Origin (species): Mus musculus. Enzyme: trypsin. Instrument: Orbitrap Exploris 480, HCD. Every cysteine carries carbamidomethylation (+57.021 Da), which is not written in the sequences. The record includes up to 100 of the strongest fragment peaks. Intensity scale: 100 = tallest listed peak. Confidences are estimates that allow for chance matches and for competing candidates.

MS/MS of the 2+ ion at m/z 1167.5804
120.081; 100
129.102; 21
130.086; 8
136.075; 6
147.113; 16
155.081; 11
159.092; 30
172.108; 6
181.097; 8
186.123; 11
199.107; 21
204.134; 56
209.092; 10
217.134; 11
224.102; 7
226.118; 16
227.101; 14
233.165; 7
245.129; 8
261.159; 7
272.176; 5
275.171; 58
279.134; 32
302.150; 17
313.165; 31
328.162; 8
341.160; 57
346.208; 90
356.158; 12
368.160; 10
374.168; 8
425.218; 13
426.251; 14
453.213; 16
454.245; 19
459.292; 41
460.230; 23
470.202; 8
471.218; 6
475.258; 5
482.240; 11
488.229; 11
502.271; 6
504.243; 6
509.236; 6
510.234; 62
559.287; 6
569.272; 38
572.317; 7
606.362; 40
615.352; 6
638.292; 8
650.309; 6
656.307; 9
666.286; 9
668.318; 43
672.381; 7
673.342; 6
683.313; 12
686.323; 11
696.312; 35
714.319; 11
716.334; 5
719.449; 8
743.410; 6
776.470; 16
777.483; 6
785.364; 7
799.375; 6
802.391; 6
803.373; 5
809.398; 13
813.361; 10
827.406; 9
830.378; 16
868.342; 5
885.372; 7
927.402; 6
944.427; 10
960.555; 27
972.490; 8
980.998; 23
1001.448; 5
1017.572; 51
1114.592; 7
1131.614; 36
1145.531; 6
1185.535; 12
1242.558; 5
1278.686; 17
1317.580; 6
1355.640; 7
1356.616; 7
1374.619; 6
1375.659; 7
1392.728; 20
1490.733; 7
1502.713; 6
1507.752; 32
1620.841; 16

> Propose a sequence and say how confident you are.
EPFPGWIDNFNGPSGLFIAAGK 0.99

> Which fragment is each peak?
Imm-F 120.081, y1-H2O 129.102, y1-NH3 130.086, y1 147.113, internal PG 155.081, Imm-W 159.092, y2-H2O 186.123, a2 199.107, y2 204.134, b2-H2O 209.092, internal PF-CO 217.134, b2 227.101, internal LF-CO 233.165, internal PF 245.129, internal LF 261.159, y3 275.171, internal FPG 302.150, internal PGW 341.160, y4 346.208, b3-H2O 356.158, b3 374.168, b4-H2O 453.213, internal PGWI 454.245, y5 459.292, b4 471.218, internal FPGW 488.229, b5-H2O 510.234, internal PGWID 569.272, y6 606.362, internal PSGLFI 615.352, internal PGWIDN 683.313, b6-H2O 696.312, b6 714.319, y7 719.449, y8 776.470, b7-H2O 809.398, b7 827.406, y10 960.555, y19-NH3++ 972.490, y19++ 980.998, y11 1017.572, y12-NH3 1114.592, y12 1131.614, b10-H2O 1185.535, y13 1278.686, b11 1317.580, b12-H2O 1356.616, b12 1374.619, y14 1392.728, y15-NH3 1490.733, y15 1507.752, y16 1620.841

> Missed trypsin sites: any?
Count: 0.

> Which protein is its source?
Fatty acyl-CoA reductase 1 (Far1, Q922J9), residues 238 to 259.

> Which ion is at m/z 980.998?
You are looking at y19++ at m/z 980.998, which corresponds to the last 19 residues (PGWIDNFNGPSGLFIAAGK), charge 2+.